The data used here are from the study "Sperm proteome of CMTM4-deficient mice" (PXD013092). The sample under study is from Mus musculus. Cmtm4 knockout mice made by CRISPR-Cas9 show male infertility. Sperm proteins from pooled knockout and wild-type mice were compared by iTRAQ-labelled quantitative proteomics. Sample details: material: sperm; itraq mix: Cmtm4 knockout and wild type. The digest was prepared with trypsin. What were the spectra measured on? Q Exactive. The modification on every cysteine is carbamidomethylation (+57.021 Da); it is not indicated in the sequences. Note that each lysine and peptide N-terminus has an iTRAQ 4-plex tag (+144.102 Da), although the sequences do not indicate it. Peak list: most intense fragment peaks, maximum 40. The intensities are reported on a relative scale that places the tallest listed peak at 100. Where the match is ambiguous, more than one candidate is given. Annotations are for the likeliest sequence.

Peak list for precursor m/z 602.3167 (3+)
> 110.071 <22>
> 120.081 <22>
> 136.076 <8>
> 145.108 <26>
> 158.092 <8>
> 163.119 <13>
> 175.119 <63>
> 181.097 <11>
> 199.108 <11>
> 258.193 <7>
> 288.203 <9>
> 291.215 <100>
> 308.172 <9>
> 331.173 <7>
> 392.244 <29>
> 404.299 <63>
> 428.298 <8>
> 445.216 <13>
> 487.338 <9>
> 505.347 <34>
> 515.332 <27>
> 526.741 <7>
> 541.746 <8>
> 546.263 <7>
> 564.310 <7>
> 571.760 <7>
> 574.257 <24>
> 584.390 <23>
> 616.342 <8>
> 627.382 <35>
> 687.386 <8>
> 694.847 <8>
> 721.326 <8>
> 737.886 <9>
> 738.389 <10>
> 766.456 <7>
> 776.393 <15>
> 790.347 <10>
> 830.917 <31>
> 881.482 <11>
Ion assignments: y1 +R (175.12) | y5 (627.38) | y6^2 +R (392.24) | y10^2 (616.34) | y13^2 +GGE (737.89) | b2 +GE (331.17) | b4 +GG (445.22) | b5 +E (574.26) | b6 +F (721.33) | b12^2 (694.85) | y1-NH3 (158.09) | y6-NH3 (766.46) | y7-NH3 (881.48) | b7-H2O (790.35) | a5 (546.26) | Imm-F (120.08) | cleaved tag (145.11) | y13^2 isotope (738.39)
Match: GEGGEFSVDRPIIER
Match probability: 0.99
Modified residues: only the fixed ones | Elemental formula: C75[13C]3H125N22[15N]O26 | Matched intensity: 41% | Bond coverage: 8 of 14 | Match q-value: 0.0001 | Precursor neutral mass: 1803.928 Da | Residues the ladder does not order: G1-E2, S7-D9, P11-I12, I13-E14